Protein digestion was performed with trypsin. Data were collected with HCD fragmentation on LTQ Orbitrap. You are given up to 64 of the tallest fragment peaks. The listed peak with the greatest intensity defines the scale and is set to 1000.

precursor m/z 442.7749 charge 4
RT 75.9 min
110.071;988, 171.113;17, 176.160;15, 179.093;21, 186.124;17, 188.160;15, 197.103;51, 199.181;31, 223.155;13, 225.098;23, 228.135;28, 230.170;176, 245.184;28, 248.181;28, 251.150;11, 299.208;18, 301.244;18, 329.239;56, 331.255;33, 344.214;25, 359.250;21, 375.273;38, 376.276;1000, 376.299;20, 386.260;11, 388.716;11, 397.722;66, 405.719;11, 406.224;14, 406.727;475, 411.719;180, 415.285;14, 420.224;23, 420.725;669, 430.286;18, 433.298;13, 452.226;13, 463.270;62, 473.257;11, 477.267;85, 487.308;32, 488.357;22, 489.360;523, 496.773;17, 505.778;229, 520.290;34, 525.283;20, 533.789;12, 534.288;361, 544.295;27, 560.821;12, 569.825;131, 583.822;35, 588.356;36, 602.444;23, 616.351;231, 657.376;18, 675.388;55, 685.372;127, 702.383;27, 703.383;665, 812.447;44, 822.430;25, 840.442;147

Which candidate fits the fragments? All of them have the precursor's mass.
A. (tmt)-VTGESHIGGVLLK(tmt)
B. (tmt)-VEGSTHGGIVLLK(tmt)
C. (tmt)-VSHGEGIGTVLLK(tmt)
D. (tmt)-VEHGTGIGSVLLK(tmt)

A
How many b and y ions does each candidate match? 15 for A, 10 for B, 8 for C and 8 for D.

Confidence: 99%
Peaks accounted for: 376.276 [y1] | 489.360 [y2] | 245.184 [y2++] | 602.444 [y3] | 329.239 [b1] | 430.286 [b2] | 487.308 [b3] | 616.351 [b4] | 703.383 [b5] | 840.442 [b6] | 420.725 [b6++] | 477.267 [b7++] | 505.778 [b8++] | 534.288 [b9++] | 583.822 [b10++] | 359.250 [y1-NH3] | 685.372 [b5-H2O] | 822.430 [b6-H2O] | 411.719 [b6-H2O++] | 496.773 [b8-H2O++] | 525.283 [b9-H2O++] | 301.244 [a1] | 588.356 [a4] | 675.388 [a5] | 812.447 [a6] | 171.113 [int. IG] | 197.103 [int. SH-CO] | 223.155 [int. HI-CO] | 225.098 [int. SH] | 228.135 [int. IGG] | 251.150 [int. HI] | 110.071 [H immonium] | 230.170 [whole tag]